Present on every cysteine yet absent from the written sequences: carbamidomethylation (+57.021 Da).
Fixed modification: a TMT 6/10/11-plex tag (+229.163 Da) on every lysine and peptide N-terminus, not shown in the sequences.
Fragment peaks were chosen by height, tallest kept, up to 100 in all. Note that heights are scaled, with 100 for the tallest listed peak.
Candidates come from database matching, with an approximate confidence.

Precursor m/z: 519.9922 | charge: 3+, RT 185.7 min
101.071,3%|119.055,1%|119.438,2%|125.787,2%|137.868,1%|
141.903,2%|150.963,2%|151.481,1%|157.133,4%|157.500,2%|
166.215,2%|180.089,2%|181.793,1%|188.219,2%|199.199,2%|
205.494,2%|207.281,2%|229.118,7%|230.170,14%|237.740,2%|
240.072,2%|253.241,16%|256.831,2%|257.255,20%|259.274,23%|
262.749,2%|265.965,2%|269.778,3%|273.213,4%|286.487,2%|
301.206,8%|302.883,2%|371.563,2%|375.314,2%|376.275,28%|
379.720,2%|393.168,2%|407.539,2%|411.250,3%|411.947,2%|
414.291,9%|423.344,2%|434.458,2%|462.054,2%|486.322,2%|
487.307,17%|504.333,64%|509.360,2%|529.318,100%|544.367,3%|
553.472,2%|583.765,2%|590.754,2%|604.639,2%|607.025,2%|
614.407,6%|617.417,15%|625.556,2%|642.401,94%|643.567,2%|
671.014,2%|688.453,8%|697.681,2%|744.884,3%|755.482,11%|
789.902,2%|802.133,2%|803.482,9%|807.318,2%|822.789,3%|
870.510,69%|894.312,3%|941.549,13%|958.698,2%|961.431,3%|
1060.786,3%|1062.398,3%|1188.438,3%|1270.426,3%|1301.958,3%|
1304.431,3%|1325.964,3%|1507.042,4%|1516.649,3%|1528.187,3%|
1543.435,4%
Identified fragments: 376.275 [y1] | 504.333 [y2] | 617.417 [y3] | 688.453 [y4] | 803.482 [y5] | 301.206 [b1] | 414.291 [b2] | 529.318 [b3] | 642.401 [b4] | 755.482 [b5] | 870.510 [b6] | 941.549 [b7] | 486.322 [y2-H2O] | 487.307 [y2-NH3] | 273.213 [a1] | 614.407 [a4] | 229.118 [int. ID] | 101.071 [immonium Q] | 230.170 [tag ion]
Candidates:
1) AIDLLDALQK: near certain
Mass error: +0.3 ppm; Explained intensity: 71%; Backbone bonds with an ion: 9 of 9; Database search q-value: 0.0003; Source protein: Protein lin-7 homolog (MGAL_10B090733, A0A8B6GKF6); Position in protein: 18-27; Taxon: Mytilus galloprovincialis; Precursor neutral mass: 1556.955 Da

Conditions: Species of origin: Mytilus galloprovincialis. Recorded for this sample: run type: fraction series; material: gills; mixed conditions: control, solvent control (acetone) and TDCPP 10 µg/L at 7 and 28 days; extract: high pH reversed-phase peptide fraction; fraction: fraction 6. Digest: trypsin. Acquired on LTQ Orbitrap Elite.